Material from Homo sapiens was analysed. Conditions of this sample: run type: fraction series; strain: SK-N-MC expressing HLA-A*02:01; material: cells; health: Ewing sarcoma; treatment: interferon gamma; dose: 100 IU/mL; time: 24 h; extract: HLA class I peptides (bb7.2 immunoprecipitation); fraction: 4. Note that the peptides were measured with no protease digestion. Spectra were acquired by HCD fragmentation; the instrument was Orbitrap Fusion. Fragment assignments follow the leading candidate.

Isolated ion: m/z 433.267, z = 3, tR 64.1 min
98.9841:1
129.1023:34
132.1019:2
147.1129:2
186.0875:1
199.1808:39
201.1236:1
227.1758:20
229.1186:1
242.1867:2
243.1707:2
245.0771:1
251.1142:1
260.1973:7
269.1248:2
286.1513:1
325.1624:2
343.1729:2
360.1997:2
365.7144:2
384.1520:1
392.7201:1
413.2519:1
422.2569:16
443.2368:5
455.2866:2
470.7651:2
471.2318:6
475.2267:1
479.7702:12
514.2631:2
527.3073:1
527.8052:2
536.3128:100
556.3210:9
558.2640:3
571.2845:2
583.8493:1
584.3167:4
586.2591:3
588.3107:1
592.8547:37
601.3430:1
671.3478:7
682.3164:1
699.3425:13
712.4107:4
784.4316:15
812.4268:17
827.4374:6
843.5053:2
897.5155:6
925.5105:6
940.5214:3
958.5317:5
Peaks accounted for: {"y1": 132.1019, "internal GQ": 186.0875, "a2": 199.1808, "internal LD-CO": 201.1236, "b2": 227.1758, "internal LD": 229.1186, "y2-H2O": 242.1867, "y2-NH3": 243.1707, "internal DE": 245.0771, "y2": 260.1973, "internal ER": 286.1513, "internal ERG-H2O": 325.1624, "internal ERG": 343.1729, "y7-H2O^2+": 413.2519, "y7^2+": 422.2569, "b4": 455.2866, "y8-H2O^2+": 470.7651, "internal ERGQ": 471.2318, "y8^2+": 479.7702, "internal LDER": 514.2631, "y9-H2O^2+": 527.3073, "y9^2+": 536.3128, "b10^2+": 583.8493, "y10^2+": 592.8547, "y7": 843.5053, "a8": 897.5155, "b8": 925.5105, "y8-H2O": 940.5214, "y8": 958.5317}
Match: ILLDERGQIKL
How sure: confident, 99%
Explained intensity: 67% | Bond coverage: 7 of 10 | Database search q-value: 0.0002 | Measured neutral mass: 1296.779 Da | Order taken from the database: E5-Q8